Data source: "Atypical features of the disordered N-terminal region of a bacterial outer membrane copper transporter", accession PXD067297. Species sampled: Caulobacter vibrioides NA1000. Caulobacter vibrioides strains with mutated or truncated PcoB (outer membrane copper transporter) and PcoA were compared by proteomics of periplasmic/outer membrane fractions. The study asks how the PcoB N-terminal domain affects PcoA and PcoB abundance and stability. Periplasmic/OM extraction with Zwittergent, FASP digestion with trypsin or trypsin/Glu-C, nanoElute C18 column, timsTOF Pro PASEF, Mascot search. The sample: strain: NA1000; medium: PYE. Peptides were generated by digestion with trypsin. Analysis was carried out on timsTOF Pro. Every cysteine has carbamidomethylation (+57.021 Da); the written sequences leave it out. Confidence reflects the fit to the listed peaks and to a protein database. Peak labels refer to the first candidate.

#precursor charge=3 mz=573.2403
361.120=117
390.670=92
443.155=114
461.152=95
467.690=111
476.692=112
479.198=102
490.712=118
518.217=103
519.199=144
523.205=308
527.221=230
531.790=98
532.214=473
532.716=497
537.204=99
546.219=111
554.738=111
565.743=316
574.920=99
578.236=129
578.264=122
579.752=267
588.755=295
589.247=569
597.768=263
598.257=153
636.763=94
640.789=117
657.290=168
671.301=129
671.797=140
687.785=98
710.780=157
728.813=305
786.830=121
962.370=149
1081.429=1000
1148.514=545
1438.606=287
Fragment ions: b_10 = 1081.43, b_11²⁺ +L = 597.77, b_12²⁺ +F = 671.30, b_13²⁺ +D = 728.81, b_9-H2O = 962.37, b_10-H2O²⁺ = 532.21, b_11-H2O²⁺ = 588.76, b_13-H2O = 1438.61, b_10-H2O²⁺ M+1 = 532.72, b_12²⁺ M+1 = 671.80
Possible peptides:
  EGDPHSHGYTLFDNE | 65%
Neutral mass: 1716.699 Da